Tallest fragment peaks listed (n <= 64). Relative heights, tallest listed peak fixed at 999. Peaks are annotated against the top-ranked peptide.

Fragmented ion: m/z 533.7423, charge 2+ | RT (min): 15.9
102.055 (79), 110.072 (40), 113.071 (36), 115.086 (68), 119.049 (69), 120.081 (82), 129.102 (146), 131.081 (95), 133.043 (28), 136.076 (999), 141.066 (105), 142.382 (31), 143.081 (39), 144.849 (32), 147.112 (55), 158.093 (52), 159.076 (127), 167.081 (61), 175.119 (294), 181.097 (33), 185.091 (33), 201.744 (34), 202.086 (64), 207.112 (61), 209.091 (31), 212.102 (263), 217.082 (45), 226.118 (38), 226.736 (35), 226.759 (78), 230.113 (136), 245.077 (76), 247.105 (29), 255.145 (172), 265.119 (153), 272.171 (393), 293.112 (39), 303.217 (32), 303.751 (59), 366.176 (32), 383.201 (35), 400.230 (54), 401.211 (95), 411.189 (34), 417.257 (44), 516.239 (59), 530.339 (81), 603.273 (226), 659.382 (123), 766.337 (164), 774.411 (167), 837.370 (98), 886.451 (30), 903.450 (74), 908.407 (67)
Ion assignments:
| m/z | ion |
|---|---|
| 102.06 | immonium E |
| 115.09 | internal-AA-CO |
| 131.08 | a2 |
| 136.08 | immonium Y |
| 141.07 | b2-H2O |
| 143.08 | internal-AA |
| 158.09 | y1-NH3 |
| 159.08 | b2 |
| 175.12 | y1 |
| 212.10 | b3-H2O |
| 217.08 | internal-DE-CO |
| 230.11 | b3 |
| 245.08 | internal-DE |
| 255.15 | y2-NH3 |
| 272.17 | y2 |
| 383.20 | y3-H2O |
| 401.21 | y3 |
| 516.24 | y4 |
| 603.27 | y5 |
| 766.34 | y6 |
| 837.37 | y7 |
| 908.41 | y8 |
Assignment: ASAAYSDEPR (high)
Modified residues: none
Formula: C44H67N13O18
Calculated mass: 1065.4727 Da
Error: -2.5 ppm
Cleavages seen: 8 of 9
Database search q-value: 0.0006

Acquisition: The sample comes from Drosophila melanogaster. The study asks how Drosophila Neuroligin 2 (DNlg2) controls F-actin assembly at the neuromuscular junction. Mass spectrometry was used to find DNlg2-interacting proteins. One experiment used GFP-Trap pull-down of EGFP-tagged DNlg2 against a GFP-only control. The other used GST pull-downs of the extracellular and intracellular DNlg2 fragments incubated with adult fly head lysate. Experimental condition: extract: affinity pull-down. The sample was digested using trypsin. Tandem mass spectra were obtained on Q Exactive by means of HCD fragmentation.